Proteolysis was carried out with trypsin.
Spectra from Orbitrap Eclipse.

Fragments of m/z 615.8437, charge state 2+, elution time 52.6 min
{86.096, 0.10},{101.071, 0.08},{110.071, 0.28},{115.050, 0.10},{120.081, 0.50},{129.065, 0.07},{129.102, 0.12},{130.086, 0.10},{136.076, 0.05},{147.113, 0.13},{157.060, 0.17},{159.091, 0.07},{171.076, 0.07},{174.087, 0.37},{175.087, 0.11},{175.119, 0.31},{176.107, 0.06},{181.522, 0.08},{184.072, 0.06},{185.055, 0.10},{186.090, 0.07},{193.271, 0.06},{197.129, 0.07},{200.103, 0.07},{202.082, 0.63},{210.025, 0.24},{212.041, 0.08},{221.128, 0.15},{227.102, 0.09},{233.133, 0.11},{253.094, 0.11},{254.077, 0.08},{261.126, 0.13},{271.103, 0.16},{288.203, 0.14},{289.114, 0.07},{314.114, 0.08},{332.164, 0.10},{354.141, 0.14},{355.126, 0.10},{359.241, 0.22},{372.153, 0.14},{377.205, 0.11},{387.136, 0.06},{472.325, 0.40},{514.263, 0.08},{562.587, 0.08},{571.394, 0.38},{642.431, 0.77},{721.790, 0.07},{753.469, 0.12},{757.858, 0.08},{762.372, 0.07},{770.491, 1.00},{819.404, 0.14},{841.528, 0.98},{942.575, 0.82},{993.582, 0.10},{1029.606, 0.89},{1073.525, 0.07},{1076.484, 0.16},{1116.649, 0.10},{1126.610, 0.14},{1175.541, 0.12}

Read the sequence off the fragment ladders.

With a charge of 2+, the precursor at m/z 615.8437 amounts to 1229.673 Da as a neutral molecule.

For the y series, read from the C-terminus and start from water plus a proton (19.018):
y1 175.119: +156.101 = R
y2 288.203: +113.084 = L/I
y3 359.241: +71.038 = A
y4 472.325: +113.084 = L/I
y5 571.394: +99.069 = V
y6 642.431: +71.037 = A
y7 770.491: +128.060 = Q
y8 841.528: +71.037 = A
y9 942.575: +101.047 = T
y10 1029.606: +87.031 = S
y11 1116.649: +87.043 = S
Step from the last y ion to MH+: 114.03 = N

Starting from a proton (1.007), the b series reads from the N-terminus:
b2 202.082: +201.075 = a gap that could be N + S
b3 289.114: +87.032 = S

NSSTAQAVLALR matches; calculated mass 1229.673 Da. Caveat: nothing in these steps tells L from I.

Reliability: almost certain
Assignments: 175.119: y1 | 288.203: y2 | 359.241: y3 | 472.325: y4 | 571.394: y5 | 642.431: y6 | 770.491: y7 | 841.528: y8 | 942.575: y9 | 1029.606: y10 | 1116.649: y11 | 202.082: b2 | 289.114: b3 | 753.469: y7-NH3 | 184.072: b2-H2O | 185.055: b2-NH3 | 271.103: b3-H2O | 372.153: b4-H2O | 174.087: a2 | 200.103: int(AQ) | 86.096: immonium L/I | 101.071: immonium Q